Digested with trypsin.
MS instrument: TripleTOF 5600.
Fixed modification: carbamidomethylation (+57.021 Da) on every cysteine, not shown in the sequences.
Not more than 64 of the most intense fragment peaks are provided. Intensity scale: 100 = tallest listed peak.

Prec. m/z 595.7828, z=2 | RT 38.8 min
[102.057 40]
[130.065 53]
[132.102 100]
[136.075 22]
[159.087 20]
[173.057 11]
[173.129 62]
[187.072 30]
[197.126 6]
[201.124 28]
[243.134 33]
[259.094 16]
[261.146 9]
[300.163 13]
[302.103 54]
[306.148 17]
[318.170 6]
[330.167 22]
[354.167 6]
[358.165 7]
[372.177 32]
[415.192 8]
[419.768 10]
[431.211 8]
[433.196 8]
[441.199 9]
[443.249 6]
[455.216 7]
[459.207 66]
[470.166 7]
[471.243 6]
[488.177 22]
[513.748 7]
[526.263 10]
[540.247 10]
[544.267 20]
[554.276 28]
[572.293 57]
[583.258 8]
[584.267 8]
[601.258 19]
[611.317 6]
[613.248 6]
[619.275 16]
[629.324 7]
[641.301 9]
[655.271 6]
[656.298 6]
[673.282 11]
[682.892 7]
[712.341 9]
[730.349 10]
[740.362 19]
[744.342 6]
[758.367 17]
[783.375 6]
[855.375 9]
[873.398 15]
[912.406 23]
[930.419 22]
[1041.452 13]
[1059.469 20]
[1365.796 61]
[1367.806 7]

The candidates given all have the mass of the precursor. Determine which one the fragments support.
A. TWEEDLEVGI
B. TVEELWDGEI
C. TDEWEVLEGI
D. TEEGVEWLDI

Which one? B, TVEELWDGEI. How many b and y ions does each candidate match? 2 for A, 13 for B, 4 for C and 2 for D.

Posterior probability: 0.99
Fragment annotation:
- 132.10: y1+
- 261.15: y2+
- 318.17: y3+
- 433.20: y4+
- 619.28: y5+
- 201.12: b2+
- 330.17: b3+
- 459.21: b4+
- 572.29: b5+
- 758.37: b6+
- 873.40: b7+
- 930.42: b8+
- 1059.47: b9+
- 243.13: y2-H2O+
- 601.26: y5-H2O+
- 441.20: b4-H2O+
- 554.28: b5-H2O+
- 740.36: b6-H2O+
- 912.41: b8-H2O+
- 1041.45: b9-H2O+
- 173.13: a2+
- 431.21: a4+
- 173.06: DG internal
- 187.07: GE internal
- 259.09: EE internal
- 354.17: EEL-H2O internal
- 358.17: VEE internal
- 372.18: EEL internal
- 471.24: VEEL internal
- 488.18: WDGE internal
- 102.06: E immonium